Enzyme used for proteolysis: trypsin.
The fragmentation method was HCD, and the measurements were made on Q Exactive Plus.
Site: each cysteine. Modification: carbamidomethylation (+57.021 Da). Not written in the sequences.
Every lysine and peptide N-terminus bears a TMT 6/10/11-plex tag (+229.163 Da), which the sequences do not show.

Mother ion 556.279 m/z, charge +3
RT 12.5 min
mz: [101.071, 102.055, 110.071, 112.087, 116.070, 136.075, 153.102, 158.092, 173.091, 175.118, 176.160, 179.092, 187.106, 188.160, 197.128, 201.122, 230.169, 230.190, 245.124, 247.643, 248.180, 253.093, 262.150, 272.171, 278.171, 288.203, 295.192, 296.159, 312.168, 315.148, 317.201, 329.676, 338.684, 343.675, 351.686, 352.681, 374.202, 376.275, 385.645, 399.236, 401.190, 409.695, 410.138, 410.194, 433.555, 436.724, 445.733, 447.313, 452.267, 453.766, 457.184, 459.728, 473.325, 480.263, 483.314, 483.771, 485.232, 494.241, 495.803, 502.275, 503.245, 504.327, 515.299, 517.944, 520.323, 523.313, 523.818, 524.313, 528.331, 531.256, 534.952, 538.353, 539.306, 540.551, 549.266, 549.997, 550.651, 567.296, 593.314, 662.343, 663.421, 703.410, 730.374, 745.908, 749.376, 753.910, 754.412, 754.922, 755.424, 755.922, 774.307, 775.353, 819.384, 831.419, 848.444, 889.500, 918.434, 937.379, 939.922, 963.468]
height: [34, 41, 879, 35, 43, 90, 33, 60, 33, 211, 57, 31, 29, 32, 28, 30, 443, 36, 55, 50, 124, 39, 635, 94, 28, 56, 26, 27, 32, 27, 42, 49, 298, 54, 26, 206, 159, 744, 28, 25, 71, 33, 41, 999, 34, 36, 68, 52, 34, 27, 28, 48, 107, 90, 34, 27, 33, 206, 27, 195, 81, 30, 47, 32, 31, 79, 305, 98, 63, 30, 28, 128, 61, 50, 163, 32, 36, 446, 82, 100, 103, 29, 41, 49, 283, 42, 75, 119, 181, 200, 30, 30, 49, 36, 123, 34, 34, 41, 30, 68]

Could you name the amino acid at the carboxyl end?
Arginine [R].

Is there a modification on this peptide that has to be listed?
No, there is none to report.

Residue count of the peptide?
The peptide is 13 residues long.

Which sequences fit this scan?
SYSHDVSLTADSR
How sure: 99%
Other candidates: none

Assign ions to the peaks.
110.071 [H immonium]; 112.087 [R-NH3 immonium]; 136.075 [Y immonium]; 158.092 [y1-NH3]; 173.091 [internal-TA]; 175.118 [y1]; 187.106 [internal-VS]; 201.122 [internal-SL]; 230.169 [tag ion]; 245.124 [y2-NH3]; 253.093 [internal-HD]; 262.150 [y2]; 317.201 [b1]; 343.675 [b4-H2O^2+]; 352.681 [b4^2+]; 401.190 [b5-H2O^2+]; 410.194 [b5^2+]; 452.267 [a2]; 459.728 [b6^2+]; 480.263 [b2]; 494.241 [b7-H2O^2+]; 503.245 [b7^2+]; 531.256 [y5-H2O]; 539.306 [a3]; 549.266 [y5]; 567.296 [b3]; 662.343 [y6]; 749.376 [y7]; 819.384 [b5]; 831.419 [y8-NH3]; 848.444 [y8]; 963.468 [y9]

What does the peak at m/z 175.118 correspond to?
m/z 175.118 is due to y1, that is, the last residue (R), charge 1+.

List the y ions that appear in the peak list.
y1, y2, y5, y6, y7, y8 and y9.

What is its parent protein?
Cadherin domain-containing protein (A0A8V0Y963), residues 839 to 851 (not unique: other genes encoding it, 11).

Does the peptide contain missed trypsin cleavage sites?
None were missed.